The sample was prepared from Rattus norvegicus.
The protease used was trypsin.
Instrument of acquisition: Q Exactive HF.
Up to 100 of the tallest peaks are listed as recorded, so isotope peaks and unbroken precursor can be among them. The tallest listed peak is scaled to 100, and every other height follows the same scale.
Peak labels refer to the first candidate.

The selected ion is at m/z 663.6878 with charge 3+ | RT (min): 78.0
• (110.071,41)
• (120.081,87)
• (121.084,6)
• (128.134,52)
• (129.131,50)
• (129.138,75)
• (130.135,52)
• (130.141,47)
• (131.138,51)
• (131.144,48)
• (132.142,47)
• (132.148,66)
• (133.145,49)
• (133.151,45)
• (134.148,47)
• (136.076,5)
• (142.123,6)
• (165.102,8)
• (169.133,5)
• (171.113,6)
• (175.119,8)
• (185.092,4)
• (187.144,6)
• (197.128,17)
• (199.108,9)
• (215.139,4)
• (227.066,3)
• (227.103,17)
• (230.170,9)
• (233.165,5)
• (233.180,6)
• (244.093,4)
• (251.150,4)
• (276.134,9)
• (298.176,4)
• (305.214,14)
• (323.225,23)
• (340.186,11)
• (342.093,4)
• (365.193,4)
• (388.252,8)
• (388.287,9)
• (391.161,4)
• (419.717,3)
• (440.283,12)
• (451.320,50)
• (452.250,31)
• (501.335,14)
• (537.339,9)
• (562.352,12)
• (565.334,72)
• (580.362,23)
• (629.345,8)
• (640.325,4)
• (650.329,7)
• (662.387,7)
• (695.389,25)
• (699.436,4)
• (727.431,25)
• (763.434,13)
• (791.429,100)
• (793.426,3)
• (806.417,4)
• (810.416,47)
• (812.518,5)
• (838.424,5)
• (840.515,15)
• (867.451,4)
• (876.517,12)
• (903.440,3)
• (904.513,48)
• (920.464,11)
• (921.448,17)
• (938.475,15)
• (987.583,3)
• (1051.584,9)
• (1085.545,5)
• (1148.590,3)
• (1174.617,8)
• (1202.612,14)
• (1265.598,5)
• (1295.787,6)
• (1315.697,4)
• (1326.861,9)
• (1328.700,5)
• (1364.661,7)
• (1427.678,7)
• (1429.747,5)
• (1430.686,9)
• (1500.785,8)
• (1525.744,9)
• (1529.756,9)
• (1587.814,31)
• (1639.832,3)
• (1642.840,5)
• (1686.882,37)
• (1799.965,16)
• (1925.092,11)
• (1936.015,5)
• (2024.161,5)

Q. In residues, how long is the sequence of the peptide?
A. It contains 11 residues.

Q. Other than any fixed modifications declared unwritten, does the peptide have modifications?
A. Yes, the peptide bears a TMTpro tag on the N-terminus, oxidation on M1 and a TMTpro tag on K11.

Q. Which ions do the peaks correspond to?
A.
  451.32 y1
  580.36 y2
  695.39 y3
  810.42 y4
  938.48 y5
  1085.55 y6
  452.25 b1
  565.33 b2
  791.43 b4
  904.51 b5
  1051.58 b6
  562.35 y2-18
  920.46 y5-18
  921.45 y5-17
  501.34 b2-64
  727.43 b4-64
  840.52 b5-64
  987.58 b6-64
  537.34 a2
  763.43 a4
  876.52 a5
  199.11 int PE-28
  227.10 int PE
  244.09 int QD
  276.13 int FQ
  340.19 int LPE
  391.16 int FQD
  120.08 imm. F
  305.21 intact tag
  128.13 reporter ion
  129.13 reporter ion
  129.14 reporter ion
  130.14 reporter ion
  130.14 reporter ion
  131.14 reporter ion
  131.14 reporter ion
  132.14 reporter ion
  132.15 reporter ion
  133.15 reporter ion
  133.15 reporter ion
  134.15 reporter ion
  121.08 imm. F iso1

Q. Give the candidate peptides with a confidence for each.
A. (tmtpro)-M(ox)LPELFQDDEK(tmtpro)
Estimated probability: 99%

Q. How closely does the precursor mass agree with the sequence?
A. The theoretical m/z is 663.6880, which gives an error of -0.3 ppm.

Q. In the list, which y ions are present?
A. y1, y2, y3, y4, y5 and y6.

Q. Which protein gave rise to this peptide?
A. Unconventional myosin-Va (Myo5a, Q9QYF3), residues 587 to 597.

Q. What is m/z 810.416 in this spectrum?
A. The ion observed at m/z 810.416 is y4. It represents the last 4 residues (DDEK), charge 1+.